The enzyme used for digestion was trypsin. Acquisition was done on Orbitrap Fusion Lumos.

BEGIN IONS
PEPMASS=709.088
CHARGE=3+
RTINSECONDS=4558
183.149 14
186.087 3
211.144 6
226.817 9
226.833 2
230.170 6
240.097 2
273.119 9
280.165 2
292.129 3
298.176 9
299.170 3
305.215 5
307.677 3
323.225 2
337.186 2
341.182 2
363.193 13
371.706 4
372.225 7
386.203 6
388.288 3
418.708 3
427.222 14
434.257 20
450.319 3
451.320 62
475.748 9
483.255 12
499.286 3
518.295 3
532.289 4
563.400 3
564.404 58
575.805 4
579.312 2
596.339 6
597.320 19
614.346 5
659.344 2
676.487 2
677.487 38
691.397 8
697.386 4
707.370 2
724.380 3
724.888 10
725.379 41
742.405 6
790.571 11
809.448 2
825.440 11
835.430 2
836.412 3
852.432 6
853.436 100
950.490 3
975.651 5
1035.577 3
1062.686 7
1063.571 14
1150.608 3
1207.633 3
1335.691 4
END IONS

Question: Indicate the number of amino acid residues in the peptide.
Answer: Residue count: 13.

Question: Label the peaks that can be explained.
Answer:
  451.32 y(1) +K[TMTpro]
  564.40 y(2) +L
  677.49 y(3) +L
  790.57 y(4) +L
  975.65 y(6) +GQ
  1062.69 y(7) +S
  434.26 b(1) +[TMTpro]-E
  597.32 b(2) +Y
  725.38 b(3) +Q
  853.44 b(4) +Q
  950.49 b(5) +P
  1063.57 b(6) +I
  1150.61 b(7) +S
  1207.63 b(8) +G
  1335.69 b(9) +Q
  579.31 b(2)-H2O
  707.37 b(3)-H2O
  835.43 b(4)-H2O
  836.41 b(4)-NH3
  697.39 a(3)
  825.44 a(4)
  1035.58 a(6)
  183.15 int. PI-CO
  186.09 int. GQ
  211.14 int. PI
  273.12 int. SGQ
  280.17 int. PIS-H2O
  292.13 int. YQ
  298.18 int. PIS
  299.17 int. GQL
  386.20 int. ISGQ
  483.26 int. PISGQ
  596.34 int. PISGQL
  305.22 tag ion

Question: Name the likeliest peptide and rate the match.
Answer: [TMTpro]-EYQQPISGQLLLK[TMTpro] 99%

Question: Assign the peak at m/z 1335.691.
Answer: Assignment for m/z 1335.691: b(9), i.e. the first 9 residues (EYQQPISGQ), charge 1+.

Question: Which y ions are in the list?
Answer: y1, y2, y3, y4, y6 and y7.